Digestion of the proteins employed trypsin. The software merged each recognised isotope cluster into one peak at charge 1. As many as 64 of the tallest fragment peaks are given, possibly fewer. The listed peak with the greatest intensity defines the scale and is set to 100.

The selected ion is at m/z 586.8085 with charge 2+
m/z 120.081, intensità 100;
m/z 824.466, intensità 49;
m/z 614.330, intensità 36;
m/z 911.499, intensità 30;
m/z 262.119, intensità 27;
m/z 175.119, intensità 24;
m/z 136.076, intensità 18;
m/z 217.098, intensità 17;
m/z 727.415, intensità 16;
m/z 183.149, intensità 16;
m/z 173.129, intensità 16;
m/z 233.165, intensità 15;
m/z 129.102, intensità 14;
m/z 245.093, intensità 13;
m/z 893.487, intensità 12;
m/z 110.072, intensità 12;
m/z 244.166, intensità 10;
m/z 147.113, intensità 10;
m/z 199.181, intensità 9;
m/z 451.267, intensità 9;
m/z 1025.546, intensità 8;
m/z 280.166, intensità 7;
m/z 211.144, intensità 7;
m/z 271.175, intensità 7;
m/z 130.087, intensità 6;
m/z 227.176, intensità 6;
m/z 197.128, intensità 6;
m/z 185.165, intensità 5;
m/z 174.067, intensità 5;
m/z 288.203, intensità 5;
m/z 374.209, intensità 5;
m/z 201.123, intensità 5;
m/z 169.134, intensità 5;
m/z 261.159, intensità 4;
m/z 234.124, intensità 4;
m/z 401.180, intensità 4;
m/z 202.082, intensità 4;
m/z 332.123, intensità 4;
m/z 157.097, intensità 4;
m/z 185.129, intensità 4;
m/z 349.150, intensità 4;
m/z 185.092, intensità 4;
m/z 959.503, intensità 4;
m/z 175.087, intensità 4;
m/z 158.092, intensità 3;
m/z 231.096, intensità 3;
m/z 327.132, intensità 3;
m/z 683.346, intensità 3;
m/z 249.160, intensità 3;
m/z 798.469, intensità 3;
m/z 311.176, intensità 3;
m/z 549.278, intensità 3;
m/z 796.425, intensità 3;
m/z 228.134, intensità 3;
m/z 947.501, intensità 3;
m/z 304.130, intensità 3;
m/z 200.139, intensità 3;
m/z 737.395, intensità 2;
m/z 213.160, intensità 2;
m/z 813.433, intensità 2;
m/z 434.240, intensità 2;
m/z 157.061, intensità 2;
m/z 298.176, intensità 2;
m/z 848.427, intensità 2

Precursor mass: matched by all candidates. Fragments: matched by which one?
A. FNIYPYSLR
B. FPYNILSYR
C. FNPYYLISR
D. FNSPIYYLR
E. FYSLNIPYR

D.

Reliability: 99%
Explained peaks:
- 120.081: imm(F)
- 136.076: imm(Y)
- 157.097: int(SP-CO)
- 158.092: y1-NH3+
- 175.119: y1+
- 183.149: int(PI-CO)
- 185.092: int(SP)
- 202.082: int(NS)
- 211.144: int(PI)
- 234.124: a2+
- 245.093: b2-NH3+
- 262.119: b2+
- 271.175: y2-NH3+
- 280.166: int(SPI-H2O)
- 288.203: y2+
- 298.176: int(SPI)
- 327.132: int(YY)
- 332.123: b3-NH3+
- 349.150: b3+
- 374.209: int(PIY)
- 434.240: y3-NH3+
- 451.267: y3+
- 614.330: y4+
- 727.415: y5+
- 824.466: y6+
- 893.487: y7-H2O+
- 911.499: y7+
- 1025.546: y8+